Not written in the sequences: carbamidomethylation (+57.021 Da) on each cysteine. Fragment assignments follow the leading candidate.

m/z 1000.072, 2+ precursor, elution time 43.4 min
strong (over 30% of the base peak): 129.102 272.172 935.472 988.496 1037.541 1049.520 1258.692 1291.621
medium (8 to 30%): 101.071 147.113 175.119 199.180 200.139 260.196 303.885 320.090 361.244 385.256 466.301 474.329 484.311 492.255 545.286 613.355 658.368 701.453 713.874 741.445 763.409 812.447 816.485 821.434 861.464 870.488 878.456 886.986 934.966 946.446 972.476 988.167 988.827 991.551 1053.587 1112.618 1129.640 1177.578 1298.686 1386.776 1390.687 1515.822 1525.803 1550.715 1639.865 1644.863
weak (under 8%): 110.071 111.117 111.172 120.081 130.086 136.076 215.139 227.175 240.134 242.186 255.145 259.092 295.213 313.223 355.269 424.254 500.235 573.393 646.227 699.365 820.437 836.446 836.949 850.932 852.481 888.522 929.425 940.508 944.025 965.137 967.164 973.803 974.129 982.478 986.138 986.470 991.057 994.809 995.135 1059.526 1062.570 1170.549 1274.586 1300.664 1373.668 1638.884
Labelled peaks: {"y1": 147.113, "y2": 260.196, "y3": 361.244, "y4": 474.329, "y5": 573.393, "y6": 701.453, "y7": 816.485, "y10": 1129.640, "y11": 1258.692, "y12": 1386.776, "y13": 1515.822, "y14": 1644.863, "y15++": 886.986, "b2": 227.175, "b3": 355.269, "b4": 484.311, "b5": 613.355, "b6": 741.445, "b7": 870.488, "b9": 1112.618, "b11": 1298.686, "b12++": 713.874, "b13": 1525.803, "b13++": 763.409, "b14": 1638.884, "y1-H2O": 129.102, "y1-NH3": 130.086, "y2-H2O": 242.186, "y15-NH3++": 878.456, "b4-H2O": 466.301, "b7-H2O": 852.481, "b15-H2O++": 861.464, "a2": 199.180, "parent-H2O++": 991.057, "parent-NH3++": 991.551, "imm. Q": 101.071}
Proposed sequence: LLKEEKEELADQVLTLK, probability 0.99
Formula: C89H155N21O30 | Calculated monoisotopic mass: 1998.1249 Da | Intensity explained: 41% | Cleavages seen: 14 of 16 | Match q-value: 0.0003 | Observed mass: 1998.129 Da | Residues the ladder does not order: E8-L9
Likely also present: GDM[Oxidation]MCVNQNGGYLCIPR (2+, m/z 1000.93): y1 175.119, y2 272.172, b3 320.090, y3 385.256, y4 545.286, y5 658.368, y6 821.434, y8 935.472, y9 1049.520, y10 1177.578, y11 1291.621, y12 1390.687, y13 1550.715

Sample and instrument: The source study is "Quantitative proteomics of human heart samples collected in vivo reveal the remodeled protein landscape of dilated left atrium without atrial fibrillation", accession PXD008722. The sample was sourced from Homo sapiens. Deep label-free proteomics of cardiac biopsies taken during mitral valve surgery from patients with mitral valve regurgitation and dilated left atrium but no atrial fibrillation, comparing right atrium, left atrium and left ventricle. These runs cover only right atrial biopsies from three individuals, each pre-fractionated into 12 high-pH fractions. The sample: material: right atrium biopsy; clinical group: mitral valve regurgitation; fraction: 10. The protease here was trypsin. The peptide ions were fragmented by HCD; the mass spectrometer was Q Exactive.